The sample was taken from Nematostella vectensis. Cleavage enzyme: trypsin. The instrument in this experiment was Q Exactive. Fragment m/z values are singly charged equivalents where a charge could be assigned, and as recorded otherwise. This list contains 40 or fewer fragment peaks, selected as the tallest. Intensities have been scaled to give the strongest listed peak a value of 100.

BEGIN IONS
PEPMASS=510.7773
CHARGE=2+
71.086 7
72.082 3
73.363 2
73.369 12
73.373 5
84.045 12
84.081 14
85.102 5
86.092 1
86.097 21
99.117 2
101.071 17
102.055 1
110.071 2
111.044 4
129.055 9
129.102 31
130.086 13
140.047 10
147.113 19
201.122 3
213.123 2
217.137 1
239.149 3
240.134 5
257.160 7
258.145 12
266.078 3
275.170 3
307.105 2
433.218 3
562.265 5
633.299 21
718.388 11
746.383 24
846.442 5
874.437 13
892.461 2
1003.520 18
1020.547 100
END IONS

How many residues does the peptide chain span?
Peptide length = 8 residues.

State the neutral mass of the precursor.
Computed: 1019.540 Da. Method: (m/z − 1.00728) × 2.

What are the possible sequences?
RFEEALQK, probability 0.99

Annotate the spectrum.
immonium E-H2O 84.045
immonium K-NH3 84.081
immonium L/I 86.097
immonium Q 101.071
immonium E 102.055
y1-H2O 129.102
y1-NH3 130.086
y1 147.113
y2-H2O 257.160
y2-NH3 258.145
y2 275.170
b3 433.218
b4 562.265
b5 633.299
a6 718.388
b6 746.383
y7-H2O 846.442
b7 874.437
prec 1020.547